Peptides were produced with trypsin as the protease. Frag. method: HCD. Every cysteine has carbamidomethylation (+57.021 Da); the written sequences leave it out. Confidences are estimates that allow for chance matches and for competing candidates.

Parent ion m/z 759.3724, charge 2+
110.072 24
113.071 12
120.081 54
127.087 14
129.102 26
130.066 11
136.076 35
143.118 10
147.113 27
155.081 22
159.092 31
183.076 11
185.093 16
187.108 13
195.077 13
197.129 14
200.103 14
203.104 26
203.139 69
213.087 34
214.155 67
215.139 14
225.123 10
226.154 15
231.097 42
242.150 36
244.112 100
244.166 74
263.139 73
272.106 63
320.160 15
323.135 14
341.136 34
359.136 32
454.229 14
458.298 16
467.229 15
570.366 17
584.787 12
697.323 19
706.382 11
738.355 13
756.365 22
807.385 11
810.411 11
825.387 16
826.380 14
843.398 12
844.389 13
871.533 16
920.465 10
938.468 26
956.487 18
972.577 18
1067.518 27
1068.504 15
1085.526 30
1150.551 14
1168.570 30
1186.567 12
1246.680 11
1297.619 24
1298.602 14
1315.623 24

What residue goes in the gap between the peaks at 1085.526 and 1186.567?
A difference of 101.041 is observed; it matches threonine (T), residue mass 101.048.

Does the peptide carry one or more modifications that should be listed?
No, nothing to report.

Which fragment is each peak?
m/z 110.07: immonium H
m/z 120.08: immonium F
m/z 203.10: a2
m/z 203.14: y2
m/z 213.09: b2-H2O
m/z 231.10: b2
m/z 454.23: b4-H2O
m/z 584.79: b10-H2O²⁺
m/z 738.36: b6-H2O
m/z 756.37: b6
m/z 825.39: b7-H2O
m/z 826.38: b7-NH3
m/z 843.40: b7
m/z 938.47: b8-H2O
m/z 956.49: b8
m/z 1067.52: b9-H2O
m/z 1068.50: b9-NH3
m/z 1085.53: b9
m/z 1168.57: b10-H2O
m/z 1186.57: b10
m/z 1297.62: b11-H2O
m/z 1298.60: b11-NH3
m/z 1315.62: b11

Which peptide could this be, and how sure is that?
ETQLFHSLETELA
Confidence in the match: 90%

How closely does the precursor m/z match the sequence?
Taking 759.3777 as the calculated m/z, the error equals -7.0 ppm.

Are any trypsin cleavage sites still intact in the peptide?
Zero.